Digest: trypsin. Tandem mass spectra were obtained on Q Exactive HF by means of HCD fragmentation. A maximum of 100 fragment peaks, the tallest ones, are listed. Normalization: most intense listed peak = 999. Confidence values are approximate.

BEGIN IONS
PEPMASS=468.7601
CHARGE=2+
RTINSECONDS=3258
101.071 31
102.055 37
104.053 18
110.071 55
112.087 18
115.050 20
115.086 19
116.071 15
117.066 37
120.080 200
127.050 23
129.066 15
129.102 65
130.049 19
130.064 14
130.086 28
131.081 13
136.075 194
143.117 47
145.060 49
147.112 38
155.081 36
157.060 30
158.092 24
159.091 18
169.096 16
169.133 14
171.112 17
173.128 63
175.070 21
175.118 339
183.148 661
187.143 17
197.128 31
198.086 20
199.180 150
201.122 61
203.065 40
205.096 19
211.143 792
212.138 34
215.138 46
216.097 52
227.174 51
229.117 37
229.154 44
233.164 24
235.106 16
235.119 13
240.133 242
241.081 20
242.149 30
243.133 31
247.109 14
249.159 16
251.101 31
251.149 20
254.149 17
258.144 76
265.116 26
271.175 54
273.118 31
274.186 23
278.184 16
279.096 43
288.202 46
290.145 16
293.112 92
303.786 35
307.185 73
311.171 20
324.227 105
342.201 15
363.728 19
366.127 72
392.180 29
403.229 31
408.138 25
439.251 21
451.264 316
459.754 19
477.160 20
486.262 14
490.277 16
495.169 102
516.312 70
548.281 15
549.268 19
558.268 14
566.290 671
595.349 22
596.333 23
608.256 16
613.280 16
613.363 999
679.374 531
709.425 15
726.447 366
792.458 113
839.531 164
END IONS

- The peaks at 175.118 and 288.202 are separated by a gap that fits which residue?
  Subtraction gives 113.084, which matches the residue mass of leucine or isoleucine (L/I) (113.084).

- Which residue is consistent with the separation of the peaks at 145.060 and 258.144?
  The match is leucine or isoleucine (L/I): gap 113.084, residue mass 113.084.

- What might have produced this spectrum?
  GSLIDYLR
Certainty: 99%

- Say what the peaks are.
  y4 (566.290), y5 (679.374), y1 (175.118), y3 (451.264), b3-H2O (240.133), immonium Y (136.075), y6 (792.458), b3 (258.144), y2-NH3 (271.175), b2 (145.060), y2 (288.202), a2 (117.066), int IDY (392.180), y1-NH3 (158.092), b2-H2O (127.050), parent-H2O++ (459.754), y4-NH3 (549.268), immonium R-NH3 (112.087), int LID (342.201), y4-H2O (548.281)

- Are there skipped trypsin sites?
  Missed sites: 0.

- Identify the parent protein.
  Tyrosine-protein kinase (LOC116300556, A0A6P8I9M1, Actinia tenebrosa), residues 269 to 276.

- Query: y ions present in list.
  y1, y2, y3, y4, y5 and y6.